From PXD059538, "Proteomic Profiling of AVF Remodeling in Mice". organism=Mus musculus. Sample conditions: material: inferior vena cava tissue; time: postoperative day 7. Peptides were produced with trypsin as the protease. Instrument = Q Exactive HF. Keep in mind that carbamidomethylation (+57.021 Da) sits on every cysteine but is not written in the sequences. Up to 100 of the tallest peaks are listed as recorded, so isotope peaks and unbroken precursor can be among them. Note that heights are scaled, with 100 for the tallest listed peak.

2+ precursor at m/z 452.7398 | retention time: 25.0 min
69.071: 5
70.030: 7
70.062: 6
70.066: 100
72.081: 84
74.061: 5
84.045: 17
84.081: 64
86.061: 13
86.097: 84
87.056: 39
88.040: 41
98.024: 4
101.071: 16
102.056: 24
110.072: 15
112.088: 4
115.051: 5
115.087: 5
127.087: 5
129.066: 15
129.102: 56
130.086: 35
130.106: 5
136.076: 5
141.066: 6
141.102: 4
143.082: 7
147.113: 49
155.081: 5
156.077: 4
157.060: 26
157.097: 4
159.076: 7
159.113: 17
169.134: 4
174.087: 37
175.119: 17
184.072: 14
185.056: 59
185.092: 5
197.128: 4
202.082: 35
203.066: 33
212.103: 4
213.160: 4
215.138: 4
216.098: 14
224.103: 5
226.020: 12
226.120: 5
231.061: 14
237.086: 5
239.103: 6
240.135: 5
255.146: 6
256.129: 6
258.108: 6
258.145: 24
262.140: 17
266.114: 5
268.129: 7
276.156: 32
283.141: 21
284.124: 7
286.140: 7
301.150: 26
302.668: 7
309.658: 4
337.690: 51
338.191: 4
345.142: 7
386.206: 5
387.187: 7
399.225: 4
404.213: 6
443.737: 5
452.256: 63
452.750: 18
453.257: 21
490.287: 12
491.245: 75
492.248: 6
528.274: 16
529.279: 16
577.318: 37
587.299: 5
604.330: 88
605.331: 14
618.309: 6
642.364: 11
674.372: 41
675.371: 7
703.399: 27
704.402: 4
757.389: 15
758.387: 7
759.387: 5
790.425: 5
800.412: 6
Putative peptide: NSVISQEK (prob. 99%)
Formula: C37H65N11O15
Precursor mass error: -1.2 ppm
Matched intensity: 55%
Cleavages seen: 7 of 7
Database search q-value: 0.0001
Source protein: Ectonucleoside triphosphate diphosphohydrolase 1 (Entpd1, P55772)
Protein positions: 375-382
Protein's organism: Mus musculus
Precursor neutral mass: 903.465 Da
Peaks accounted for:
y(1): 147.113
y(2): 276.156
y(3): 404.213
y(4): 491.245
y(5): 604.330
y(5)^2: 302.668
y(6): 703.399
y(7): 790.425
b(2): 202.082
b(3): 301.150
y(1)-H2O: 129.102
y(1)-NH3: 130.086
y(2)-H2O: 258.145
y(3)-H2O: 386.206
y(3)-NH3: 387.187
y(5)-NH3: 587.299
b(2)-H2O: 184.072
b(2)-NH3: 185.056
b(3)-H2O: 283.141
b(3)-NH3: 284.124
a(1): 87.056
a(2): 174.087
parent-H2O^2: 443.737
internal VI: 213.160
internal SQ: 216.098
internal QE: 258.108
internal SQE: 345.142
V immonium: 72.081
E-H2O immonium: 84.045
K-NH3 immonium: 84.081
L/I immonium: 86.097
Q immonium: 101.071
E immonium: 102.056
y(1)-H2O 13C: 130.106
y(4) 13C: 492.248
y(5) 13C: 605.331
y(6) 13C: 704.402